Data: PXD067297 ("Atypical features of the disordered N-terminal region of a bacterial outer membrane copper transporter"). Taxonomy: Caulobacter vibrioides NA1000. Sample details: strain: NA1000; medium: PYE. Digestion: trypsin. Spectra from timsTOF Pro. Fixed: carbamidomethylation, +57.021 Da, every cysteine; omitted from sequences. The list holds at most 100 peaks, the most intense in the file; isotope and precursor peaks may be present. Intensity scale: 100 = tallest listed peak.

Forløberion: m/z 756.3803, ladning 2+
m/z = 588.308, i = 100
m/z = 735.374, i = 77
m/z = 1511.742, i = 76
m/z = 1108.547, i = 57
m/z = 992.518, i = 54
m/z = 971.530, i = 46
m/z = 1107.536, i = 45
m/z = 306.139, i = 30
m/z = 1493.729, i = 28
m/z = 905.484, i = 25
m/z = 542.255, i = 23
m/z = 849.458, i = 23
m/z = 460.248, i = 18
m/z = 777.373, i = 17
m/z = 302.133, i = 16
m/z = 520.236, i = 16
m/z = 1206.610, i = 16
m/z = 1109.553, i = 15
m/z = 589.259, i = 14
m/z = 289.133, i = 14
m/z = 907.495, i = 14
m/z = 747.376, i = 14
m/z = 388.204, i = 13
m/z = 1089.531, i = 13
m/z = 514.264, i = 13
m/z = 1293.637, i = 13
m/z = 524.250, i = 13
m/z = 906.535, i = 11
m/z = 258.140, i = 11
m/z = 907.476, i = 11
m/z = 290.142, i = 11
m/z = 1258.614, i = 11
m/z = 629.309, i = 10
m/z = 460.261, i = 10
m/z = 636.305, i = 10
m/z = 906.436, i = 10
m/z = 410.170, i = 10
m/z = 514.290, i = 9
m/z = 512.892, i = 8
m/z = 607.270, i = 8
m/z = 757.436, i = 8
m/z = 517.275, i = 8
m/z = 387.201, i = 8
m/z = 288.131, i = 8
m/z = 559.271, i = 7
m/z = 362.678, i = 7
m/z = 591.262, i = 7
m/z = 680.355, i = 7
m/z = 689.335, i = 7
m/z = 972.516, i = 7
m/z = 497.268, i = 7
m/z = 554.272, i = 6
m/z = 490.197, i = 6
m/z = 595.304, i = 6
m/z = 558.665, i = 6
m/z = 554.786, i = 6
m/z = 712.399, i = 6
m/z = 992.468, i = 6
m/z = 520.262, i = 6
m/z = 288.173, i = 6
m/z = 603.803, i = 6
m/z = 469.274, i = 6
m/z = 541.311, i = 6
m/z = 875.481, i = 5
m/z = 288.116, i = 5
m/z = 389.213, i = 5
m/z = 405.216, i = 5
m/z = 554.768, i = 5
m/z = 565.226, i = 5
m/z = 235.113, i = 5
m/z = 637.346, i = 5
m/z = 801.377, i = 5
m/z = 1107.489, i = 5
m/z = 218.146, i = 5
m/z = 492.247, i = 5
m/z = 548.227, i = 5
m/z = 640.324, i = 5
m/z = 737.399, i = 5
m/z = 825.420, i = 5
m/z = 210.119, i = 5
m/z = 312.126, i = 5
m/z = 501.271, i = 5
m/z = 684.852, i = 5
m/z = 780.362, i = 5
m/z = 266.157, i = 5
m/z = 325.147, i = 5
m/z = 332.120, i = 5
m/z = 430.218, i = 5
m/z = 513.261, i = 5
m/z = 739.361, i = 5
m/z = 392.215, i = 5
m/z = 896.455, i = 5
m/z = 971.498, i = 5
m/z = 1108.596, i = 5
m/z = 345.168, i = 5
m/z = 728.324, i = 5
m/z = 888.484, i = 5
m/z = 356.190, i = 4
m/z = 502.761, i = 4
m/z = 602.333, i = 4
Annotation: 290.142 is y_2+ +DR, 389.213 is y_3+ +V, 460.248 is y_4+ +A, 588.308 is y_6+ +GA, 735.374 is y_7+ +F, 905.484 is y_9+ +GL, 992.518 is y_10+ +S, 1107.536 is y_11+ +D, 554.272 is y_11++, 1206.610 is y_12+ +V, 603.803 is y_12++, 1293.637 is y_13+ +S, 306.139 is b_3+ +FAS, 405.216 is b_4+ +V, 520.236 is b_5+ +D, 607.270 is b_6+ +S, 777.373 is b_8+ +GL, 514.264 is y_5-NH3+, 1089.531 is y_11-H2O+, 288.131 is b_3-H2O+, 387.201 is b_4-H2O+, 589.259 is b_6-H2O+, 906.436 is b_9-H2O+, 747.376 is precursor-H2O++, 1511.742 is precursor+, 302.133 is SVD internal, 1108.547 is y_11+ iso1, 1109.553 is y_11+ iso2
ID: FASVDSGLFGAAVDR
Probability correct: 99%
Chemical formula: C67H102N18O22 | Theoretical neutral mass: 1510.7416 Da | Matched intensity: 55% | Bonds covered: 10 of 14 | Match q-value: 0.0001 | From protein: Ubiquinol oxidase subunit 2 (qoxA, A0A0H3C994) | Residues: 276-290 | Observed mass: 1510.746 Da | Order taken from the database: F1-A2, G7-L8, G10-A11, D14-R15